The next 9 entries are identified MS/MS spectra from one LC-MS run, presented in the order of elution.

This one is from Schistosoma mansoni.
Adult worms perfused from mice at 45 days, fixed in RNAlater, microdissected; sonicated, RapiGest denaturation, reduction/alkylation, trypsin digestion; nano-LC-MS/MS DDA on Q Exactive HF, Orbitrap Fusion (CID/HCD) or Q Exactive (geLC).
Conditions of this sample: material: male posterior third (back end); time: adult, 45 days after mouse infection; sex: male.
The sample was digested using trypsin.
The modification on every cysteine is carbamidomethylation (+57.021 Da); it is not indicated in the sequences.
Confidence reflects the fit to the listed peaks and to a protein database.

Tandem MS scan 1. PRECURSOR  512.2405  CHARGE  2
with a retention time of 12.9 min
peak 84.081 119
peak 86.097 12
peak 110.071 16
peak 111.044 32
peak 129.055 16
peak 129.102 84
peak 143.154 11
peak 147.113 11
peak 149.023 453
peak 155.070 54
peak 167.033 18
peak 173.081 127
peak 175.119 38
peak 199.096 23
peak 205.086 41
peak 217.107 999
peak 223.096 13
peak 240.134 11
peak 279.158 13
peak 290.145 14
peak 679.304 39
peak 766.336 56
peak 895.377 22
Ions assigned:
175.119	y1 +R
290.145	y2 +D
679.304	y5 +PYE
766.336	y6 +S
895.377	y7 +E
240.134	b2-H2O
84.081	immonium K-NH3
Possible peptides:
1. KESPYEDR 0.90
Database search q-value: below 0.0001
Neutral mass: 1022.466 Da
Stretches of unproven order: P4-E6

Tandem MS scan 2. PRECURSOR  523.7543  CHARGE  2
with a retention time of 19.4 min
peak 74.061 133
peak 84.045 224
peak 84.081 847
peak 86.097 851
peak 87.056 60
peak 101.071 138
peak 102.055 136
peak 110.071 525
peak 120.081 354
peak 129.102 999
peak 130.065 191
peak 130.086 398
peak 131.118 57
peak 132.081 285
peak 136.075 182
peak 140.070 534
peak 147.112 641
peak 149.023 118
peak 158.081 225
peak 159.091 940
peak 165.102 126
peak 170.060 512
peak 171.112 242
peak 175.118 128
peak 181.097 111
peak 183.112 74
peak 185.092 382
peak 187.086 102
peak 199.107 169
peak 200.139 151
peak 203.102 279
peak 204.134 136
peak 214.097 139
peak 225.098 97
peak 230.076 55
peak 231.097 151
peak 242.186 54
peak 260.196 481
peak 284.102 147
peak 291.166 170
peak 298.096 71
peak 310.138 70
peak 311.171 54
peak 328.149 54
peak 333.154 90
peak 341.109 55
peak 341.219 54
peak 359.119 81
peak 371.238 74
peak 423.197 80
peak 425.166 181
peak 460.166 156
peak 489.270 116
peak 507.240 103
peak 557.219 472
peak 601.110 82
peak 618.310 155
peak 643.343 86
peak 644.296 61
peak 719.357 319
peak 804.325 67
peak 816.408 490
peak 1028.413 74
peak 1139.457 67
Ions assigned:
147.112	y1 +K
260.196	y2 +I
489.270	y4 +ND
618.310	y5 +E
719.357	y6 +T
816.408	y7 +P
231.097	b2 +ET
328.149	b3 +P
129.102	y1-H2O
130.086	y1-NH3
242.186	y2-H2O
310.138	b3-H2O
102.055	a1
203.102	a2
341.109	internal END-H2O
359.119	internal END
460.166	internal TEND
557.219	internal PTEND
74.061	immonium T
84.045	immonium E-H2O
84.081	immonium K-NH3
86.097	immonium L/I
87.056	immonium N
Possible peptides:
1. ETPTENDIK 0.99
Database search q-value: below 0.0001
Neutral mass: 1045.494 Da
Stretches of unproven order: E1-T2, N6-D7
Probably mixed in: WNLQSHCHSESGK, charge 3, m/z 523.90; its peaks: y2 204.134, y3 291.166, y5 507.240, y6 644.296, y7 804.325, y9 1028.413

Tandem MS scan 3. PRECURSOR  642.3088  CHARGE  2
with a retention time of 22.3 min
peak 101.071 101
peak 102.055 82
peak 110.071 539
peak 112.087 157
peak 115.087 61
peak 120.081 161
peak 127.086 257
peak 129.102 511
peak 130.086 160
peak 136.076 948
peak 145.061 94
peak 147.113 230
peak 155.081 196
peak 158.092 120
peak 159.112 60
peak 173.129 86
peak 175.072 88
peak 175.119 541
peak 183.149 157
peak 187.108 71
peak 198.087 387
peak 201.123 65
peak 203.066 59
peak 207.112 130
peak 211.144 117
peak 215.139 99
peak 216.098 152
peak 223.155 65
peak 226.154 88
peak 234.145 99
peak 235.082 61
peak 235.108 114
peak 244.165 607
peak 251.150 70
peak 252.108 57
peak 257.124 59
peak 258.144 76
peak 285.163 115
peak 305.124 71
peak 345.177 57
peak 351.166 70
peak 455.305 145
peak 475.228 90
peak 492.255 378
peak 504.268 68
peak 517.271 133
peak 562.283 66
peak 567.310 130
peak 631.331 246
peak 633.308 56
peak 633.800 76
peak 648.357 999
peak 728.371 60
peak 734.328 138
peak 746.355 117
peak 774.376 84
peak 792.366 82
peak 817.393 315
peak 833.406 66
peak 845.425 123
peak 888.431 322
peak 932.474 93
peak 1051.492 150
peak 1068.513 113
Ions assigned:
175.119	y1 +R
492.255	y4 +PYG
648.357	y5 +R
1068.513	y9
145.061	b2 +GS
216.098	b3 +A
792.366	b8
158.092	y1-NH3
475.228	y4-NH3
631.331	y5-NH3
746.355	y6-NH3
817.393	y7-NH3
888.431	y8-NH3
1051.492	y9-NH3
198.087	b3-H2O
633.308	p-H2O^2
633.800	p-NH3^2
207.112	internal AY-CO
235.108	internal AY
112.087	immonium R-NH3
136.076	immonium Y
Possible peptides:
1. GSAYAADRPYGR 0.90
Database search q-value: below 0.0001
Neutral mass: 1282.603 Da
Stretches of unproven order: G1-S2, Y4-D7, P9-G11

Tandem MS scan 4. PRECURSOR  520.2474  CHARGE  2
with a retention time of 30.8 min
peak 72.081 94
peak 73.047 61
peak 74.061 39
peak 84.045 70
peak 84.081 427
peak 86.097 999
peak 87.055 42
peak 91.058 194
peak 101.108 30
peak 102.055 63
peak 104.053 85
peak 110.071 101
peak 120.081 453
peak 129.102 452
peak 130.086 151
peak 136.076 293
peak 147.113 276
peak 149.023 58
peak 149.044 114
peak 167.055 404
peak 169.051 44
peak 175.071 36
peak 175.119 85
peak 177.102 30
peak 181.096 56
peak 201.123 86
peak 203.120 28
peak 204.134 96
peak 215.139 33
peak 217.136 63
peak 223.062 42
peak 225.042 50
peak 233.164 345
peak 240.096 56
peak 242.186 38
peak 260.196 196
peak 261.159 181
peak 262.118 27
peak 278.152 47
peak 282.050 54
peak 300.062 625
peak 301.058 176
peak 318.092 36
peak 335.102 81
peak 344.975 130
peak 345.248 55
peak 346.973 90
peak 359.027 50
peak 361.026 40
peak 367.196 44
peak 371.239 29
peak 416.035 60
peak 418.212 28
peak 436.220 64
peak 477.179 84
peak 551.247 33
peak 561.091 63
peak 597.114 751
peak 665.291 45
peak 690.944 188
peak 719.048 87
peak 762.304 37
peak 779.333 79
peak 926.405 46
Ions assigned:
147.113	y1 +K
278.152	y2 +M
436.220	y4 +GT
551.247	y5 +D
665.291	y6 +N
779.333	y7 +N
926.405	y8 +F
261.159	b2 +IF
129.102	y1-H2O
130.086	y1-NH3
418.212	y4-H2O
762.304	y7-NH3
233.164	a2
74.061	immonium T
84.081	immonium K-NH3
86.097	immonium L/I
87.055	immonium N
101.108	immonium K
104.053	immonium M
120.081	immonium F
Possible peptides:
1. IFNNDGTMK 0.99
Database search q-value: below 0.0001
Neutral mass: 1038.480 Da
Stretches of unproven order: G6-T7

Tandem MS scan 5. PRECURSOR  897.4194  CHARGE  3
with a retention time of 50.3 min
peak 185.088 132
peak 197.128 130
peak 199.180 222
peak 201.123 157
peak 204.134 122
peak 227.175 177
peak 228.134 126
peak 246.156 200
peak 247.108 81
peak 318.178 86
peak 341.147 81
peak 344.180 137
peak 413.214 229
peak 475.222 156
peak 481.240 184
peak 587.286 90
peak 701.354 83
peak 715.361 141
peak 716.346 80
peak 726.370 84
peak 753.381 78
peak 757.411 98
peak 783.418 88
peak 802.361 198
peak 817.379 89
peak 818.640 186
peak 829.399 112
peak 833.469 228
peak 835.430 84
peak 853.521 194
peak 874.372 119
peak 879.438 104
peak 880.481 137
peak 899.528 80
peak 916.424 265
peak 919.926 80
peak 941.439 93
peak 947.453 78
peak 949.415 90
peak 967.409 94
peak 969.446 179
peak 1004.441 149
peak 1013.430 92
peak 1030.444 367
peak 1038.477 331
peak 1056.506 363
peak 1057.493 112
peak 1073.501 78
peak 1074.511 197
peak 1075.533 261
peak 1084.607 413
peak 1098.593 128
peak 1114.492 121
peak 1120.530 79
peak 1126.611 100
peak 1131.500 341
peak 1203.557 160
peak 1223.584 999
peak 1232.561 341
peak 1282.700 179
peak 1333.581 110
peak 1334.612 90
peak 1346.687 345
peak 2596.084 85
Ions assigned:
413.214	y3 +HEK
802.361	y7
916.424	y8 +N
1030.444	y9 +N
1131.500	y10 +T
1232.561	y11 +T
1333.581	y12 +T
1013.430	y9-NH3
1114.492	y10-NH3
Possible peptides:
1. STPPPSSSLSSESLTTTNNSNSTHEK 0.90
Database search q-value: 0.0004
Neutral mass: 2689.236 Da
Stretches of unproven order: S1-L14, S20-T23, H24-K26

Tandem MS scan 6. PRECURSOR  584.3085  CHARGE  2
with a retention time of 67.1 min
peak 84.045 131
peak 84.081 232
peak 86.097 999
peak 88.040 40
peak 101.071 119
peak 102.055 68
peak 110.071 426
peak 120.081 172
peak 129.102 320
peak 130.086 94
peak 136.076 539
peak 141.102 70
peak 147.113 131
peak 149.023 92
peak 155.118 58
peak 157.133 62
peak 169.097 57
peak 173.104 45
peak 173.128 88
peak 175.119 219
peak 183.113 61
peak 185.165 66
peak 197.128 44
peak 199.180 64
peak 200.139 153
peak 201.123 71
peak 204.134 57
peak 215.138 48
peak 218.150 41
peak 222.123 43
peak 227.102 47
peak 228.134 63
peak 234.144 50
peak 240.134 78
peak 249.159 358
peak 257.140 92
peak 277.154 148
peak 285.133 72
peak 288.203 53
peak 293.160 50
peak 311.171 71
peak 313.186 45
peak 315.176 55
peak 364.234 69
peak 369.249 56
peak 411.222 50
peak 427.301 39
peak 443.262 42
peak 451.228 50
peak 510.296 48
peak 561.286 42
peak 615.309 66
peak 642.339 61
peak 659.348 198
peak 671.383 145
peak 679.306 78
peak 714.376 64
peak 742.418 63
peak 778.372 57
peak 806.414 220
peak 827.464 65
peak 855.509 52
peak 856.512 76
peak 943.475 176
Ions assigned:
147.113	y1 +K
204.134	y2 +G
679.306	y7
778.372	y8 +V
277.154	b2 +YI
129.102	y1-H2O
130.086	y1-NH3
443.262	y5-CH4SO
615.309	y7-CH4SO
714.376	y8-CH4SO
827.464	y9-CH4SO
249.159	a2
84.081	immonium K-NH3
86.097	immonium L/I
88.040	immonium D
136.076	immonium Y
Possible peptides:
1. YIIVGDM(ox)GVGK 0.99
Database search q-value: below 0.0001
Neutral mass: 1166.602 Da
Stretches of unproven order: Y1-I2, G5-V9

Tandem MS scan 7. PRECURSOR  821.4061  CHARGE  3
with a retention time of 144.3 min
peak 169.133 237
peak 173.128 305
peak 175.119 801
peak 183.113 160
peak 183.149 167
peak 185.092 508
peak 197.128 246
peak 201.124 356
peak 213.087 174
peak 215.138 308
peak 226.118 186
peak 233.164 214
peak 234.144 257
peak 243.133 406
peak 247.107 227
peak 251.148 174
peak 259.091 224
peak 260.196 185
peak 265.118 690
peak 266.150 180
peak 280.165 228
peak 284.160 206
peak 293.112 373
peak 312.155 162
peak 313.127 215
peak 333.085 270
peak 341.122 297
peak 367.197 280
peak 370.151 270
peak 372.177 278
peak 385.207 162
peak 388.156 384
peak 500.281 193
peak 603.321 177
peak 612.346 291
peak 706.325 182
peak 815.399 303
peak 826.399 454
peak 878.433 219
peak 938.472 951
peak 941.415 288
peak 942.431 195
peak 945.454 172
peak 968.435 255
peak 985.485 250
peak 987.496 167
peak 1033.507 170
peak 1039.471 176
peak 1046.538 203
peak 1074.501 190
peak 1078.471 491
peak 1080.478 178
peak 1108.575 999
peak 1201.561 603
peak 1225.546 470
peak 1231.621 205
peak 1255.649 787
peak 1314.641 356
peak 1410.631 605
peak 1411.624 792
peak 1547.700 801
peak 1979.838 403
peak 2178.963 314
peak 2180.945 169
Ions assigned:
234.144	y2 +SK
612.346	y5 +HQI
985.485	y8 +NCV
1201.561	y10 +SE
1314.641	y11 +L
293.112	b2 +EY
265.118	a2
815.399	p-H2O^3
Possible peptides:
1. EYLEEIAQTALSENCVHQISK 0.90
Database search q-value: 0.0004
Neutral mass: 2461.196 Da
Stretches of unproven order: E1-Y2, L3-A10, S12-E13, N14-V16, H17-I19, S20-K21
Probably mixed in: SPVTVCGDVHGQFHDMMELFR, charge 3, m/z 821.37; its peaks: y1 175.119, b2 185.092, b3 284.160, b4 385.207, y7 941.415, y8 1078.471, y9 1225.546, y11 1410.631

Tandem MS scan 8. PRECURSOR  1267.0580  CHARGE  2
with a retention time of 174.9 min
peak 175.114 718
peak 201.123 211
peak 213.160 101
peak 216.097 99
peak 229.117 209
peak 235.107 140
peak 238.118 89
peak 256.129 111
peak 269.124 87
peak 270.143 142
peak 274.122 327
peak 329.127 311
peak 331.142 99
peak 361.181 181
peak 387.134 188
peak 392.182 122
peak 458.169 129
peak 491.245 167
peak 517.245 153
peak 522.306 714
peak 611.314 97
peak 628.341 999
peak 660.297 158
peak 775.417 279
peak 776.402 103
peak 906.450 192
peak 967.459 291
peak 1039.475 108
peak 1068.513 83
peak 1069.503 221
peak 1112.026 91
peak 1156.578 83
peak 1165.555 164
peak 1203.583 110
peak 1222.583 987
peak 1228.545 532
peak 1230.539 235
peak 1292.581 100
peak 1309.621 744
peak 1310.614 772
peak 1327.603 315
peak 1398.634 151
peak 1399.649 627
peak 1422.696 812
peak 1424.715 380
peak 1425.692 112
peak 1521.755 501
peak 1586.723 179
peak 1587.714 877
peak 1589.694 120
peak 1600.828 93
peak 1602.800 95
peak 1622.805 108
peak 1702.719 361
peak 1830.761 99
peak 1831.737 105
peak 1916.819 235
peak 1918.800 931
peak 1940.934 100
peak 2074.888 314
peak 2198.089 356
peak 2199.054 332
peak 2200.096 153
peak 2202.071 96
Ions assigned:
522.306	y4
967.459	y8
1068.513	y9 +T
1228.545	y10 +C
1327.603	y11 +V
1398.634	y12 +A
1586.723	y14 +GM
1830.761	y16 +ED
517.245	b5
1309.621	y11-H2O
329.127	b3-H2O
1310.614	y11-H2O isotope
Possible peptides:
1. VSCLGVSEDGMAVCTGSWDSFLR 0.90
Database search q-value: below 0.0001
Neutral mass: 2532.101 Da
Stretches of unproven order: V1-G5, V6-S7, E8-D9, G10-M11, G16-D19, S20-R23

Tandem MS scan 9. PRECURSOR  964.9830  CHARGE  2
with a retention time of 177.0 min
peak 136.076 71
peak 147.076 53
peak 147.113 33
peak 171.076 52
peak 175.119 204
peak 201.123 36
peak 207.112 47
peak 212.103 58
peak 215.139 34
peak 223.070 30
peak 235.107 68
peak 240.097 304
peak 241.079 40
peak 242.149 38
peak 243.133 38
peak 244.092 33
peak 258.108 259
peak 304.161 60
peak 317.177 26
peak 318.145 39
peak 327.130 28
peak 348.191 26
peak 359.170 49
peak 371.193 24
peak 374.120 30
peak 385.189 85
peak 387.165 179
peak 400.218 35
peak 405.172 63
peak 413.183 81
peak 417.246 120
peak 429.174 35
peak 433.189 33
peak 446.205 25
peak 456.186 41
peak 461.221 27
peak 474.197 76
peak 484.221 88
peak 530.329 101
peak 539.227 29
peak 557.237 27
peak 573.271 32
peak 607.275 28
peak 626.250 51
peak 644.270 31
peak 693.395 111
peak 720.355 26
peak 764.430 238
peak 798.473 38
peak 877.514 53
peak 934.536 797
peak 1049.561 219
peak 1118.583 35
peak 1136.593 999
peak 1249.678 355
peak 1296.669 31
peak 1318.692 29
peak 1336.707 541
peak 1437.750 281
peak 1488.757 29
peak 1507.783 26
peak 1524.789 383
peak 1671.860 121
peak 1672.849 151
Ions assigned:
175.119	y1 +R
304.161	y2 +E
417.246	y3 +I
530.329	y4 +I
693.395	y5 +Y
764.430	y6 +A
877.514	y7 +I
934.536	y8 +G
1049.561	y9 +D
1136.593	y10 +S
1249.678	y11 +I
1336.707	y12 +S
1437.750	y13 +T
1524.789	y14 +S
1671.860	y15 +F
258.108	b2 +EQ
405.172	b3 +F
400.218	y3-NH3
1118.583	y10-H2O
1318.692	y12-H2O
240.097	b2-H2O
241.079	b2-NH3
387.165	b3-H2O
474.197	b4-H2O
201.123	internal SI
207.112	internal FS-CO
215.139	internal IE-CO
235.107	internal FS
242.149	internal GIA
243.133	internal IE
348.191	internal IAY
136.076	immonium Y
Possible peptides:
1. EQFSTSISDGIAYIIER 0.99
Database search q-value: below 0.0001
Neutral mass: 1927.951 Da
Stretches of unproven order: E1-Q2